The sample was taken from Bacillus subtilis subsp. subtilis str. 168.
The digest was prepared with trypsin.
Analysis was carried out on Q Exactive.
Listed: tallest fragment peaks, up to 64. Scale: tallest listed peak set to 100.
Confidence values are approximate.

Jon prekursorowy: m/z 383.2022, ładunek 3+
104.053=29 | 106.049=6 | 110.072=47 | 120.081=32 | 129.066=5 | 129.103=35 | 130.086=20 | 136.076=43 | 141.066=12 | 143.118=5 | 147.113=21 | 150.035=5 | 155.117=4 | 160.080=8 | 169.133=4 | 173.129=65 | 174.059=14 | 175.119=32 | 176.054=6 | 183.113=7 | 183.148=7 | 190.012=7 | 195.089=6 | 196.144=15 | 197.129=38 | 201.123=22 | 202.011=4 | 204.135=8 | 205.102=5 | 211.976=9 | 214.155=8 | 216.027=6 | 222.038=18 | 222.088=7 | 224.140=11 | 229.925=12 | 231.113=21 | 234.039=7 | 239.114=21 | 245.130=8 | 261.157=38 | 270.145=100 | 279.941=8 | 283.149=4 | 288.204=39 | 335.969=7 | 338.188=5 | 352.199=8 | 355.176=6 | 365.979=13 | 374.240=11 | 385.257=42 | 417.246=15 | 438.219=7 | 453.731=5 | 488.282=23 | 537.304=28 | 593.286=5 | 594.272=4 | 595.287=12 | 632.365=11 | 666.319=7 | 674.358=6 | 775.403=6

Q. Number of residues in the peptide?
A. Number of residues: 10.

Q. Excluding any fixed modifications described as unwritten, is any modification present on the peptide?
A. No, none.

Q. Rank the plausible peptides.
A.
1. QLMTHYLGGK, 99%

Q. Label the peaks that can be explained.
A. 104.05 [imm M], 110.07 [imm H], 129.10 [y1-18], 130.09 [y1-17], 136.08 [imm Y], 147.11 [y1], 204.14 [y2], 214.16 [a2], 224.14 [b2-18], 261.16 [y3], 374.24 [y4], 453.73 [y8(2+)], 537.30 [y5], 593.29 [b5-18], 594.27 [b5-17], 674.36 [y6]

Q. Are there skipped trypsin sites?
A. No missed sites.

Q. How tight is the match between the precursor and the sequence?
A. Error -0.7 ppm vs. calculated m/z 383.2025.